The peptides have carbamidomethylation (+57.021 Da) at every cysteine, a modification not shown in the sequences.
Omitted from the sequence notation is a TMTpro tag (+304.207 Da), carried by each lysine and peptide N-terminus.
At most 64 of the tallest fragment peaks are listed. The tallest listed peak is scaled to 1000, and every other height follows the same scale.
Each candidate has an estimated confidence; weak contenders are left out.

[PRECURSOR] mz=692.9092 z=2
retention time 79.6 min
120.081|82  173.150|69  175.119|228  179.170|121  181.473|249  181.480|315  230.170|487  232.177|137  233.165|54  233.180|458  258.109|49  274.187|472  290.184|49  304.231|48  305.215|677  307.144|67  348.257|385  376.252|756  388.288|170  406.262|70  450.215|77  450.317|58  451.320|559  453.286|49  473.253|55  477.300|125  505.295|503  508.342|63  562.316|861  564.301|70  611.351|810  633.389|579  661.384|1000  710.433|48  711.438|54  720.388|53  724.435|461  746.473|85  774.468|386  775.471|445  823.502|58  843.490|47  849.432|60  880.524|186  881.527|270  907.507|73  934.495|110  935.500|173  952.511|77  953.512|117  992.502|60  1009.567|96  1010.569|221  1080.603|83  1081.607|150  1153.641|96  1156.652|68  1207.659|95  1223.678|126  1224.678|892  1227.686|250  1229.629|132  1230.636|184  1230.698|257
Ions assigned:
b4	661.384
b3	562.316
y2	611.351
b1	376.252
whole tag	305.215
a4	633.389
y1	451.320
b2	505.295
y3	724.435
b5	774.468
a1	348.257
y5	880.524
a2	477.300
b6	934.495
y6	1009.567
a5	746.473
y4	823.502
Peptide call: AEGVICK - 0.99
Mods: only the fixed ones; Molecular formula: C48[13C]14H107N11[15N]4O17S; Calculated mass: 1383.8041 Da; Precursor mass error: -0.2 ppm; Intensity explained: 50%; Backbone bonds with an ion: 6 of 6; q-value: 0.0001; Protein: Retinol-binding protein 1 (Rbp1, Q00915)

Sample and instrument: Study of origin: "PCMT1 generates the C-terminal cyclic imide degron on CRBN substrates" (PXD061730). Species in the dataset: Homo sapiens and Mus musculus. Conditions of this sample: run type: fraction series; material: hippocampus; tmt channels: wild type and Crbn knockout mice (4 each); fraction: 7. Digest: trypsin. Precursors were fragmented using HCD; instrument: Orbitrap Eclipse.